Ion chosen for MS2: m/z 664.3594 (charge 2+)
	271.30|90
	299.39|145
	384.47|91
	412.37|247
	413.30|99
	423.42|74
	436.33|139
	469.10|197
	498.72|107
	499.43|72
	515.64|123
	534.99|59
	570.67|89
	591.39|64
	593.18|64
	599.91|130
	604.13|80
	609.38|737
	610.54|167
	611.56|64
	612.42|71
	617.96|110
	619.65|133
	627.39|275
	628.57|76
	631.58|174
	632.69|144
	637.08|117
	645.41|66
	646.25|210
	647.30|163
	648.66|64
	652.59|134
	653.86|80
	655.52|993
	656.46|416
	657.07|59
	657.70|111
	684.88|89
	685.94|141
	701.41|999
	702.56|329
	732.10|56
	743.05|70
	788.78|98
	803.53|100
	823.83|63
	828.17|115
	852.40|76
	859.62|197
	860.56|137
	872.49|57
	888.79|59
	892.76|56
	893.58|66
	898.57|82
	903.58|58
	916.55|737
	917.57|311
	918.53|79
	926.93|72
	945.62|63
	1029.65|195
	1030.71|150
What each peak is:
m/z 271.30: a4 or y2-H2O
m/z 299.39: b4
m/z 412.37: b5
m/z 436.33: y3
m/z 515.64: y10²⁺
m/z 609.38: b8-H2O
m/z 610.54: b8-H2O iso1
m/z 627.39: b8
m/z 628.57: b8 iso1
m/z 655.52: precursor-H2O²⁺
m/z 701.41: y6
m/z 702.56: y6 iso1
m/z 803.53: b10-H2O
m/z 859.62: y8
m/z 860.56: y8 iso1
m/z 898.57: y9-H2O
m/z 916.55: y9
m/z 917.57: y9 iso1
m/z 1029.65: y10
m/z 1030.71: y10 iso1
Hits:
1. GIGAIGGTPPAFNR (prob. 0.85)
2. other (prob. 0.15)
Modifications: none; Elemental formula: C59H94N18O17; Backbone bonds with an ion: 5 of 13; From protein: Non-POU domain-containing octamer-binding protein (NONO, Q15233); Residues: 443-456; Observed mass: 1326.704 Da; Termini: one end was not made by the enzyme; Order not shown by the fragments: G1-A4, G7-T8, P9-A11, F12-R14

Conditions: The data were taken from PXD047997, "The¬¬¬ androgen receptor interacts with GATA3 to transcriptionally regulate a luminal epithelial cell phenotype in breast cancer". Organism(s): Homo sapiens. Recorded for this sample: material: breast cancer cell line chromatin; extract: chromatin immunoprecipitation (RIME). Digestion enzyme: trypsin. Instrument: LTQ Orbitrap Velos (fragmentation by CID). Fragments were measured at unit resolution, so match them within 0.5 m/z.